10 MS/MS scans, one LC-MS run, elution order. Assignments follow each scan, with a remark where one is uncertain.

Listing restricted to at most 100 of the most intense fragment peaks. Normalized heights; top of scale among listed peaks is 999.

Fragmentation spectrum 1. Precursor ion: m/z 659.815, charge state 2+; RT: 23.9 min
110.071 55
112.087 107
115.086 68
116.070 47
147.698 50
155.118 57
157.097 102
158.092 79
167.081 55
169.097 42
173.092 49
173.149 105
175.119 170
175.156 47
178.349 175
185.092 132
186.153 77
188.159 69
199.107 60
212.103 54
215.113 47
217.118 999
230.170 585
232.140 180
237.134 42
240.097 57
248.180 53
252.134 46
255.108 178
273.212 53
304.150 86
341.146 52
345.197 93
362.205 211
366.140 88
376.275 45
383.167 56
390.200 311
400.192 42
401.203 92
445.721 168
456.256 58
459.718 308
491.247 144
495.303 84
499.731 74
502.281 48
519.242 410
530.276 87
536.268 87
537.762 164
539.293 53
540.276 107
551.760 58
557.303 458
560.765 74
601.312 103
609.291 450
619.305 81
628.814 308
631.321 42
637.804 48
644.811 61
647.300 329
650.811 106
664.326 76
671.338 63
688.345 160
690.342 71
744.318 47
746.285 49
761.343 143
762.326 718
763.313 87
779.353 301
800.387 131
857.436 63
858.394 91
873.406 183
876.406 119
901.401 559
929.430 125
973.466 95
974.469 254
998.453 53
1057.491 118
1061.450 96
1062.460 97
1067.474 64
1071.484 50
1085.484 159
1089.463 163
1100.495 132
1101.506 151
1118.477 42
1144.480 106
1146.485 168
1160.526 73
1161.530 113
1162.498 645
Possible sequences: none found
Neutral mass: 1317.615 Da

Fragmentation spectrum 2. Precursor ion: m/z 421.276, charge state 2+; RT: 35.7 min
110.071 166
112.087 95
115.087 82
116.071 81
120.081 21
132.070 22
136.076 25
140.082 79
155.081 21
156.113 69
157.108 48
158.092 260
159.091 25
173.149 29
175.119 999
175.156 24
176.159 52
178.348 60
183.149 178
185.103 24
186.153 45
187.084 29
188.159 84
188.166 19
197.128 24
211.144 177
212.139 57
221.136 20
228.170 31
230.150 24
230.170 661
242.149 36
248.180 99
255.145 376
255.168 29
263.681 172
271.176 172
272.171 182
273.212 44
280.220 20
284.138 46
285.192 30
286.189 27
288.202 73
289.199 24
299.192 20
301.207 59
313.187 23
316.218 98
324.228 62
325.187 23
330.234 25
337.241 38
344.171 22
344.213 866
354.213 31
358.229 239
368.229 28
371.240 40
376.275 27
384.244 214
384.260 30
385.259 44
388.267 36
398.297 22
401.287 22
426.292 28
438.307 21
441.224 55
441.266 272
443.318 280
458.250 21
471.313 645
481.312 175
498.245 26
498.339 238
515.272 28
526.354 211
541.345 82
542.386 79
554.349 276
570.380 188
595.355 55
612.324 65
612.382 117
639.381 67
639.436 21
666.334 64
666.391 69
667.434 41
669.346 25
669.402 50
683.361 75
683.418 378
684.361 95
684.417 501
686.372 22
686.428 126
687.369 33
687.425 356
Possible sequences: no peptide assigned
Neutral mass: 840.537 Da

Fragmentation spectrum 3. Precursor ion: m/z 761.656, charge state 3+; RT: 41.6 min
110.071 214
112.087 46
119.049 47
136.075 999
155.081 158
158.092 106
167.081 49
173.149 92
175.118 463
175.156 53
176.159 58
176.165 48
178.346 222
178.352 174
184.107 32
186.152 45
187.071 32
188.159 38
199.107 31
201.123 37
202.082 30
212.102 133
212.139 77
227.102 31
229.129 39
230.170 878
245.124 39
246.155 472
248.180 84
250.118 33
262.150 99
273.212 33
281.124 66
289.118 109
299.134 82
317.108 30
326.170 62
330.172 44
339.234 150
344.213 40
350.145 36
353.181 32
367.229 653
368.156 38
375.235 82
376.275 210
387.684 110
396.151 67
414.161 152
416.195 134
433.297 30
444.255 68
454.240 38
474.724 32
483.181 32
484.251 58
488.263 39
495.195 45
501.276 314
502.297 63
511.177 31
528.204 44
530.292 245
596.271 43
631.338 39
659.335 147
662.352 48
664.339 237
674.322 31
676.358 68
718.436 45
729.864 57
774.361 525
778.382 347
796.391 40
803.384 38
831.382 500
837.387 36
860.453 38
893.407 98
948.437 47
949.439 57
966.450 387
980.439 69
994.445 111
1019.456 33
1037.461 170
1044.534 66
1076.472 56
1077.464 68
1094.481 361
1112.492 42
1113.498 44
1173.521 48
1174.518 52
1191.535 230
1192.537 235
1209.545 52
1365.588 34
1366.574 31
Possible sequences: unassigned
Neutral mass: 2281.946 Da

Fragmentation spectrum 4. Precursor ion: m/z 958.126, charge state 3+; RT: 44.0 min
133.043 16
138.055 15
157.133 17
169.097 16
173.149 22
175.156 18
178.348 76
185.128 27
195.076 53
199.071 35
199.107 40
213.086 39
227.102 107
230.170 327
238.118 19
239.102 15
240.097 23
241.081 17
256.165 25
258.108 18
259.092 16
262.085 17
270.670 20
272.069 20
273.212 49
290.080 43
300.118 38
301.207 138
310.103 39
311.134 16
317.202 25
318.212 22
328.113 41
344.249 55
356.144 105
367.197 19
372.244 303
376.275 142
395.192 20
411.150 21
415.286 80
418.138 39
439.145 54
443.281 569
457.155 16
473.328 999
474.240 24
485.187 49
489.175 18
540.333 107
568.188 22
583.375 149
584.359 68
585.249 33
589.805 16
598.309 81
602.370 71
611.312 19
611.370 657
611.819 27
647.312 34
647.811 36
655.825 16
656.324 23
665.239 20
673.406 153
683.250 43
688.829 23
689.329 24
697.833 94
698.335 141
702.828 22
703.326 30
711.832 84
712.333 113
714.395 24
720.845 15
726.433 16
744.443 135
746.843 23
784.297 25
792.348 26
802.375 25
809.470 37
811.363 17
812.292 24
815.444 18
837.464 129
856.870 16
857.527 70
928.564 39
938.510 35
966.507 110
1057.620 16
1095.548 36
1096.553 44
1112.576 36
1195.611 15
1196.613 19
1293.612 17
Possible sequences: unidentified
Neutral mass: 2871.356 Da

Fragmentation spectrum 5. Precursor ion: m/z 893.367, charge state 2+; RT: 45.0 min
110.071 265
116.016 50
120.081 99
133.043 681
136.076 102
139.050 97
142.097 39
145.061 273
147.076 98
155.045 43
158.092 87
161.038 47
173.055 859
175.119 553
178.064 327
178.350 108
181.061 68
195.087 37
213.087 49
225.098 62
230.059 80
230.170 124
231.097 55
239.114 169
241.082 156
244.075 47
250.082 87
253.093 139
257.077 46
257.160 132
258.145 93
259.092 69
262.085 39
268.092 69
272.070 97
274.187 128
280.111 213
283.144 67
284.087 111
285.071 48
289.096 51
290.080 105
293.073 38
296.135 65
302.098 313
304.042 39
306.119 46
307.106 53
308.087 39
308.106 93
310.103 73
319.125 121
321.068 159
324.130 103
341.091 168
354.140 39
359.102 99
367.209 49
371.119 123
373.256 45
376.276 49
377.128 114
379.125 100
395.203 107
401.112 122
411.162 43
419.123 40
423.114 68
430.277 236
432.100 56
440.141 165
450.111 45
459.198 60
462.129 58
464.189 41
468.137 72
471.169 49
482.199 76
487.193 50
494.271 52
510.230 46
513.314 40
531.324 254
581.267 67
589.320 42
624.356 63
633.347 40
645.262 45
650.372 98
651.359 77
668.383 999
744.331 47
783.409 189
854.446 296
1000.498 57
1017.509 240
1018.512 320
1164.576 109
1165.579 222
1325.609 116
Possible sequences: none found
Neutral mass: 1784.719 Da

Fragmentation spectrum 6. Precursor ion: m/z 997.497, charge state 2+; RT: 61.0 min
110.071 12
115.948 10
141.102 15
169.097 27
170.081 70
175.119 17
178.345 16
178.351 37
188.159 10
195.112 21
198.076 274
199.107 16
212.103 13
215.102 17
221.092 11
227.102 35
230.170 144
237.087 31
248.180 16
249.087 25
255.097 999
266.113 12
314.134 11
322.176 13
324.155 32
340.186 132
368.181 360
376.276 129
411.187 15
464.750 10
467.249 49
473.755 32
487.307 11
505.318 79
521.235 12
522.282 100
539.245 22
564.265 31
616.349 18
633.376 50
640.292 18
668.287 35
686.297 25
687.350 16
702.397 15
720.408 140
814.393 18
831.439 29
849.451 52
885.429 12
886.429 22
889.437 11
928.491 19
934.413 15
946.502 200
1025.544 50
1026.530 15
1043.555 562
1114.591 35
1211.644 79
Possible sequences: none found
Neutral mass: 1992.979 Da

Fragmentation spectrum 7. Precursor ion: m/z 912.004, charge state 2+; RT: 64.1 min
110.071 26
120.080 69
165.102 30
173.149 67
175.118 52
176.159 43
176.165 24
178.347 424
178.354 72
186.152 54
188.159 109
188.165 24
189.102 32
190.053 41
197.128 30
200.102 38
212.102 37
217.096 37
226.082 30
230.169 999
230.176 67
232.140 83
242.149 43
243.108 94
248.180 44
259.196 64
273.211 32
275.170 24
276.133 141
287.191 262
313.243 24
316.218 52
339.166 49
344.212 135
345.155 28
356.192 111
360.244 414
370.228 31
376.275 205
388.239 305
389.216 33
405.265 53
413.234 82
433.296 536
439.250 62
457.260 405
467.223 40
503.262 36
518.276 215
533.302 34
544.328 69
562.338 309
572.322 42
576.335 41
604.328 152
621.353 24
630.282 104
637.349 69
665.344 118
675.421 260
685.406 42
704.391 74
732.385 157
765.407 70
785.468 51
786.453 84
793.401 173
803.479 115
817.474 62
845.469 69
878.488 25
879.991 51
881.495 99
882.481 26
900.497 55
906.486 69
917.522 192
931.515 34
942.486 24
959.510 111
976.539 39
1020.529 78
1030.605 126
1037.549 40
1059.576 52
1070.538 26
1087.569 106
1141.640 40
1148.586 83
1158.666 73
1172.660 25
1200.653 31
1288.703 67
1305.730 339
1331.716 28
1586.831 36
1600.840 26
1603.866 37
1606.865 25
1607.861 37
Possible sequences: none found
Neutral mass: 1821.993 Da

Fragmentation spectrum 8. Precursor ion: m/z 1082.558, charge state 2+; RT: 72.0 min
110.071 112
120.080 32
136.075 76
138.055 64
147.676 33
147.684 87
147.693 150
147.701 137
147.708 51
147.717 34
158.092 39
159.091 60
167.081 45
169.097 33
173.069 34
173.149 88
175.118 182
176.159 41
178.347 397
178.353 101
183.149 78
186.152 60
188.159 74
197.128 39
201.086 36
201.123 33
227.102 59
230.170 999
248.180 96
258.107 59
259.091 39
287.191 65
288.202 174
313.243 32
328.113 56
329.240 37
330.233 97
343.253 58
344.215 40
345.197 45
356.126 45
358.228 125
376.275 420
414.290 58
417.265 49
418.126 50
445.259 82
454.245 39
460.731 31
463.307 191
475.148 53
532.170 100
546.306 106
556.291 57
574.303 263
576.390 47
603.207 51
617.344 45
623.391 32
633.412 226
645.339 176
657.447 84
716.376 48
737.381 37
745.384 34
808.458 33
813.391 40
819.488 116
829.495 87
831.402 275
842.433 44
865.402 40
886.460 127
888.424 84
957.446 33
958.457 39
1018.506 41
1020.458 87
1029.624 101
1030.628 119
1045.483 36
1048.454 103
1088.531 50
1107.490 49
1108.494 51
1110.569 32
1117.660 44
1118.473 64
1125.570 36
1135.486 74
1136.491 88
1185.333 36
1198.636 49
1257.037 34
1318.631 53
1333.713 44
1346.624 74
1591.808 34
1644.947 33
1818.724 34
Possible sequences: no confident match
Neutral mass: 2163.101 Da

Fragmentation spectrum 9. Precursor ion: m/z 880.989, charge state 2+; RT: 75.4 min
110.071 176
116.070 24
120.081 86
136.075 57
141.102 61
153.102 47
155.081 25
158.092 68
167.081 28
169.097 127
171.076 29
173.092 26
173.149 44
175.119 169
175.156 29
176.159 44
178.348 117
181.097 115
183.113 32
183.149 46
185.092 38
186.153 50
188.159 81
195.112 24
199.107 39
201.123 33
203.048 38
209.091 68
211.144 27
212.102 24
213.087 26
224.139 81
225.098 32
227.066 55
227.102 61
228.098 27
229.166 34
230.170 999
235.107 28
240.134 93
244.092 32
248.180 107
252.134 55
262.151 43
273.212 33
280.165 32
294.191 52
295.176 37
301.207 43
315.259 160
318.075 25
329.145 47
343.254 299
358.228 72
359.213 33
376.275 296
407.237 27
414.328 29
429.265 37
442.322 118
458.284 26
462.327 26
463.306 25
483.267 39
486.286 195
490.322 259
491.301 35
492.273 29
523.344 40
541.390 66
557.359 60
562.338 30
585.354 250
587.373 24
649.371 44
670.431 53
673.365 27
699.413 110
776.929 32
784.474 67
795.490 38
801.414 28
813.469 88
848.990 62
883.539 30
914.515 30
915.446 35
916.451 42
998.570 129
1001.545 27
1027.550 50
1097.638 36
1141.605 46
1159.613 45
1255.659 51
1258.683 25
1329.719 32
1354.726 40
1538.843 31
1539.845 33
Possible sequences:
- [+229.1629]-LVVENVDVLTQM[+15.9949]R (very likely)
Elemental formula: C73[13C]4H134N19[15N]O24S
Neutral mass: 1759.963 Da
Residues whose order the peaks leave open: L9-M12
What each peak is: 175.119 y1 +R; 343.254 b1 +[+229.1629]-L; 442.322 b2 +V; 541.390 b3 +V; 670.431 b4 +E; 784.474 b5 +N; 883.539 b6 +V; 998.570 b7 +D; 1097.638 b8 +V; 158.092 y1-NH3; 699.413 y6-CH4SO; 1027.550 y9-CH4SO; 1255.659 y11-CH4SO; 1354.726 y12-CH4SO; 315.259 a1; 414.328 a2; 848.990 precursor-CH4SO++; 230.170 intact tag

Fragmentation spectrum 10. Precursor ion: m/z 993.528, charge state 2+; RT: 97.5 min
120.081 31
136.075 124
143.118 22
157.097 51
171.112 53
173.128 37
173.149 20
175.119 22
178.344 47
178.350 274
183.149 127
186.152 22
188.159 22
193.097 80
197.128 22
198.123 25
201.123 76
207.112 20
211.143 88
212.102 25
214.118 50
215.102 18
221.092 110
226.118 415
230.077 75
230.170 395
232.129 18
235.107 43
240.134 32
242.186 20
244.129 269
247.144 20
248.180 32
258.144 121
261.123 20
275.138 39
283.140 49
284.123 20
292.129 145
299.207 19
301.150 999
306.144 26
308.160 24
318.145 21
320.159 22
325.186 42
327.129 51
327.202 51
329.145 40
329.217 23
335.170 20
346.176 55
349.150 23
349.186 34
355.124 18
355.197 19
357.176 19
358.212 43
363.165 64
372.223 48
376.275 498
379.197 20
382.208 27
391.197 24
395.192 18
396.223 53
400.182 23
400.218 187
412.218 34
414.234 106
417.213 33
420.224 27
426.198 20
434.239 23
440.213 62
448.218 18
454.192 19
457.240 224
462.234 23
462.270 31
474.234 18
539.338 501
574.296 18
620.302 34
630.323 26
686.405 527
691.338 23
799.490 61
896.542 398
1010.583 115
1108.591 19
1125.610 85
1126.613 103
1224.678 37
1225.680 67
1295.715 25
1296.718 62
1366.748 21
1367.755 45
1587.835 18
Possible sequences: not identified
Neutral mass: 1985.041 Da

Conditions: The study's record names Homo sapiens and Mus musculus. The sample: material: patient-derived xenograft tumor; clinical group: ER-positive breast cancer; fraction: 04. Protease: trypsin. Setup: LTQ Orbitrap, HCD.